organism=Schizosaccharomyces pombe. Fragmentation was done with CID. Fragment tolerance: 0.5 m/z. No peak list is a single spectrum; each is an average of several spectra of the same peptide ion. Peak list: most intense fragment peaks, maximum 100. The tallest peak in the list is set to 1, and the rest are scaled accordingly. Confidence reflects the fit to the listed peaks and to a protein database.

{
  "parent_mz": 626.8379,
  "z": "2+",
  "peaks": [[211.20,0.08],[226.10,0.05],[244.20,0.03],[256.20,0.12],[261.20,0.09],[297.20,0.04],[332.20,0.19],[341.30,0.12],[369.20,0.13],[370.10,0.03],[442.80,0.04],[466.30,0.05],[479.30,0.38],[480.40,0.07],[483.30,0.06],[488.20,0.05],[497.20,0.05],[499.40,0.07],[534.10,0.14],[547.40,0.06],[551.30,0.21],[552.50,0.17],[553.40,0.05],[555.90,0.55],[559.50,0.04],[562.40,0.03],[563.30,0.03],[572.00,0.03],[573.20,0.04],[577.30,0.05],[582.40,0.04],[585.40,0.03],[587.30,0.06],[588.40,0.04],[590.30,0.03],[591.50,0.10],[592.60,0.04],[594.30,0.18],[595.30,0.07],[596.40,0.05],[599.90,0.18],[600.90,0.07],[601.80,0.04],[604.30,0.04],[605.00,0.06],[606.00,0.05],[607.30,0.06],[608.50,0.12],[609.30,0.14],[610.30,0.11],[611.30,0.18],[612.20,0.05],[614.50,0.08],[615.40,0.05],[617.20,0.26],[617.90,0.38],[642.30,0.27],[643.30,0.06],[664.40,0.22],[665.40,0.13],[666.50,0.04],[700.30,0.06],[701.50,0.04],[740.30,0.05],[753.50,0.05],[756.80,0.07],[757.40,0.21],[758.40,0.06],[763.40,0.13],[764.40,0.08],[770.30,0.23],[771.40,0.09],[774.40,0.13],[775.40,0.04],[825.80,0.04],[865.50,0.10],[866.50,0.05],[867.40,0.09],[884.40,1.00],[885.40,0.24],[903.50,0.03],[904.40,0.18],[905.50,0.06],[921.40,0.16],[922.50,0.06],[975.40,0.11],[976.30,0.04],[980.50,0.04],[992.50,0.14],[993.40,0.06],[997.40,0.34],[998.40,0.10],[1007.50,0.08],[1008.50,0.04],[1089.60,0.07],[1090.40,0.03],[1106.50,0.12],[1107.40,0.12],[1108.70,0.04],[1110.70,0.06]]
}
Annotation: y2 at 261.20 | y3 at 332.20 | y4 at 479.30 | y5 at 642.30 | y6 at 770.30 | y7 at 884.40 | y8 at 997.40 | y9++ at 555.90 | y10++ at 591.50 | b3 at 256.20 | b4 at 369.20 | b5 at 483.30 | b6 at 611.30 | b7 at 774.40 | b8 at 921.40 | b9 at 992.50 | b10 at 1106.50 | y2-NH3 at 244.20 | y7-NH3 at 867.40 | y8-NH3 at 980.50 | b5-NH3 at 466.30 | b6-NH3 at 594.30 | b7-NH3 at 757.40 | b8-H2O at 903.50 | b8-NH3 at 904.40 | b9-NH3 at 975.40 | b10-NH3 at 1089.60 | a4 at 341.30 | precursor-H2O++ at 617.90 | b4 isotope at 370.10 | y4 isotope at 480.40 | b6-NH3 isotope at 595.30 | b6 isotope at 612.20 | y5 isotope at 643.30 | b7-NH3 isotope at 758.40 | y6 isotope at 771.40 | b7 isotope at 775.40 | y7 isotope at 885.40 | b8-NH3 isotope at 905.50 | b8 isotope at 922.50 | b9-NH3 isotope at 976.30 | b9 isotope at 993.40 | y8 isotope at 998.40 | b10-NH3 isotope at 1090.40
Best candidate: AALLNQYFANK
Posterior probability: 0.99
Not ruled out: nothing close
Bonds covered: 10 of 10; Source protein: Probable glutamate--tRNA ligase, cytoplasmic (gus1, O13775); Organism: Schizosaccharomyces pombe; Residues the ladder does not order: none